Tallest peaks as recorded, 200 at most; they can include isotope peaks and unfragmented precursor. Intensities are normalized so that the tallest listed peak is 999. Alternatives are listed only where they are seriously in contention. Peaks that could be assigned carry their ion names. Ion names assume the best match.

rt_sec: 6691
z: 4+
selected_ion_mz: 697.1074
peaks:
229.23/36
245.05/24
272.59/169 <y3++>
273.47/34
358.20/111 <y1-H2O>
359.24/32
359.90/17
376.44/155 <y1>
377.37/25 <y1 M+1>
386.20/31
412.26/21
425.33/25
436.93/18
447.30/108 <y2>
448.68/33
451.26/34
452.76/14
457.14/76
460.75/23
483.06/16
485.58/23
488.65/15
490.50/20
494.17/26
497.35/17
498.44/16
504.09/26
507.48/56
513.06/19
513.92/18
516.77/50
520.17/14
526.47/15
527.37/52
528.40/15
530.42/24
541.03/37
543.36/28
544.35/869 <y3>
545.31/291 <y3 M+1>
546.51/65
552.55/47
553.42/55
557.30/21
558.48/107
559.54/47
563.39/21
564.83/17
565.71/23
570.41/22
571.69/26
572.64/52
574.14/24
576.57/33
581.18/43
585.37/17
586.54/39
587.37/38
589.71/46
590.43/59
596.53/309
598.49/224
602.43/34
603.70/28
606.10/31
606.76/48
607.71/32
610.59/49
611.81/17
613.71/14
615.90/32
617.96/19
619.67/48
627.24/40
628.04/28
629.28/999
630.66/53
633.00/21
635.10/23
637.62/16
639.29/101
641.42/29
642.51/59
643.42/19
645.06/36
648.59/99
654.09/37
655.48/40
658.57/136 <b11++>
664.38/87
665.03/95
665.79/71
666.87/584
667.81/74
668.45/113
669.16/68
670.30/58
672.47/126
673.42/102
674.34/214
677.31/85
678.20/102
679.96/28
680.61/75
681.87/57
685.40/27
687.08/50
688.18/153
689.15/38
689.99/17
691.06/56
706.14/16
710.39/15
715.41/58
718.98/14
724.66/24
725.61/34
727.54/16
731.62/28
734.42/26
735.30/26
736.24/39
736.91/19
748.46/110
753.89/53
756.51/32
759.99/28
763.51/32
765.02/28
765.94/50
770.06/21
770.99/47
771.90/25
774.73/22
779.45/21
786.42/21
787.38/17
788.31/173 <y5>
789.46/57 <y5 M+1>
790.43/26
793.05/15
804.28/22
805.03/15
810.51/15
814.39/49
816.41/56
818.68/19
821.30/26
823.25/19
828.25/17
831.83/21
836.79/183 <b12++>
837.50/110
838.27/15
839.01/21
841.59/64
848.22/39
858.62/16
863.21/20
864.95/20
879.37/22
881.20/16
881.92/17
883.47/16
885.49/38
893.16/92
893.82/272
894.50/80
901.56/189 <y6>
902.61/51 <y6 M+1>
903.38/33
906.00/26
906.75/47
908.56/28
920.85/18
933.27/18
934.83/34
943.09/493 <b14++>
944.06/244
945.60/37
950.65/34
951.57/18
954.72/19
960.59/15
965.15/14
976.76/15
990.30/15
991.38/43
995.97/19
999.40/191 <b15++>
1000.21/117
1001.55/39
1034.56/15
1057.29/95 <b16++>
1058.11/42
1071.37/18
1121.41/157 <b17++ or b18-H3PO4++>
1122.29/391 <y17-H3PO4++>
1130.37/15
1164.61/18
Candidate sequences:
1) (+229.16)-GSAEGS(+79.97)SDEEGK(+229.16)LVIDEPAK(+229.16) (possible)
2) (+229.16)-GS(+79.97)AEGSSDEEGK(+229.16)LVIDEPAK(+229.16) (unlikely)
3) (+229.16)-GSAEGSS(+79.97)DEEGK(+229.16)LVIDEPAK(+229.16) (unlikely)
Measured neutral mass: 2784.400 Da

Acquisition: This one is from Mus musculus. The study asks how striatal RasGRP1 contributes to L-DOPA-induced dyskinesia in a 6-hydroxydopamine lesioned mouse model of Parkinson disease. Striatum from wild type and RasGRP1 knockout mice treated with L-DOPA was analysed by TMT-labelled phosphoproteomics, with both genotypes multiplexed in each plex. Sample details: material: striatum; treatment: L-DOPA; extract: phosphopeptide enrichment (Fe-NTA). For digestion, trypsin was used. Instrument: Orbitrap Fusion; fragmentation: CID. The fragment scans are low resolution (about ±0.5 m/z).